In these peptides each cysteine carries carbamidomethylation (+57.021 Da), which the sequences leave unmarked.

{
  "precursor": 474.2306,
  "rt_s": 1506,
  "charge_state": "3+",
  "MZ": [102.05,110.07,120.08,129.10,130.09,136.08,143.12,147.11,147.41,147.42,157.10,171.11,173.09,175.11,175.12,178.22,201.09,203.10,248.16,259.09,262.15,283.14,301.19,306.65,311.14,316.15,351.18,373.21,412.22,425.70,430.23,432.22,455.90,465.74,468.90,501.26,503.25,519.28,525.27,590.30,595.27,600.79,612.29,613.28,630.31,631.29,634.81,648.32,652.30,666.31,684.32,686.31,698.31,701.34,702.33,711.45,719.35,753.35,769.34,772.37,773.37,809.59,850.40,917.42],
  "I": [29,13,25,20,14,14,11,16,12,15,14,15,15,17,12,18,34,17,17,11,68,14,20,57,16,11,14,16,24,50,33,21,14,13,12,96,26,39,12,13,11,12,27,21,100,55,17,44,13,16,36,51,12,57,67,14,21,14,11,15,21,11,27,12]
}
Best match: TTGLEEAAEAETAK
How sure: 98%
Molecular formula: C58H97N15O26; Theoretical neutral mass: 1419.6729 Da; Residues whose order the peaks leave open: G3-L4, A10-A13
Ions assigned: 102.05: Imm-E, 129.10: y(1)-H2O, 130.09: y(1)-NH3, 143.12: internal GL-CO, 147.11: y(1), 171.11: internal GL, 173.09: internal TA, 175.11: a(2), 201.09: internal EA, 203.10: b(2), 259.09: internal EE, 301.19: y(3)-H2O, 316.15: y(6)-NH3²⁺, 351.18: y(7)-H2O²⁺, 373.21: b(4), 430.23: y(4)-H2O, 501.26: y(5)-H2O, 519.28: y(5), 600.79: y(12)-H2O²⁺, 613.28: b(6)-H2O, 630.31: y(6)-H2O, 631.29: b(6), 648.32: y(6), 684.32: b(7)-H2O, 701.34: y(7)-H2O, 702.33: b(7), 719.35: y(7), 772.37: y(8)-H2O, 773.37: b(8)

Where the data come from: Experimental condition: run type: standard. Fragmentation mode: HCD. The sample consists of synthetic peptides.